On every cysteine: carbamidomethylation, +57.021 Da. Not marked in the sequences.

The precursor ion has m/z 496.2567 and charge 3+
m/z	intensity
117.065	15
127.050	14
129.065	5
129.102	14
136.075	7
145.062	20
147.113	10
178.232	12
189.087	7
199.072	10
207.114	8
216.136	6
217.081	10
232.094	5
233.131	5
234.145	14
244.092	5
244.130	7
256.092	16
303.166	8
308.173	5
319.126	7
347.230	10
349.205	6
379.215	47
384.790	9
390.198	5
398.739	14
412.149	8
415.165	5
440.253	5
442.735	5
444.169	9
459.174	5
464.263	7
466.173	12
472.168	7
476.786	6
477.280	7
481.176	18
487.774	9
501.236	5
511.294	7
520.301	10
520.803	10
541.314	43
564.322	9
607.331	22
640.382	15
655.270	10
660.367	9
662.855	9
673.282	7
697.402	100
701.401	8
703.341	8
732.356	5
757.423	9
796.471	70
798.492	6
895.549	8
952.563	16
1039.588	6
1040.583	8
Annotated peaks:
- y(1), 147.113
- y(2), 234.145
- y(3), 347.230
- y(5), 541.314
- y(6), 640.382
- y(7), 697.402
- y(7)^2, 349.205
- y(8), 796.471
- y(8)^2, 398.739
- y(9), 895.549
- y(10), 952.563
- y(10)^2, 476.786
- y(11), 1039.588
- y(11)^2, 520.301
- y(13)^2, 607.331
- b(2), 145.062
- y(1)-H2O, 129.102
- y(2)-H2O, 216.136
- y(11)-H2O^2, 511.294
- y(14)-H2O^2, 662.855
- b(2)-H2O, 127.050
- b(3)-H2O, 256.092
- b(8)-H2O, 673.282
- a(2), 117.065
- internal SE-CO, 189.087
- internal SE-H2O, 199.072
- internal SE, 217.081
- internal SSG, 232.094
- internal SGV, 244.130
- internal GHL, 308.173
- internal SSSG, 319.126
- y(11)^2+i, 520.803
What it could be:
1. GSESSSGVVGVGHLSK (confident, 99%)
Formula: C61H103N19O24; Mass error: +4.0 ppm; Cleavages seen: 12 of 15; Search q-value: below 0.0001; Protein match: Receptor-type tyrosine-protein phosphatase-like N (Ptprn, Q60673); Residues whose order the peaks leave open: G1-S2, G12-H13

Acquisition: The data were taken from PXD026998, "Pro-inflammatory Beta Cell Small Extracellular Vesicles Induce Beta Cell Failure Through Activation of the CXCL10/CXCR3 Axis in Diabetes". Sample source (organism): Mus musculus. Experimental condition: strain: MIN6; material: small extracellular vesicles from beta cells. Proteins were subjected to digestion with trypsin. Acquired on Orbitrap Fusion Lumos with HCD.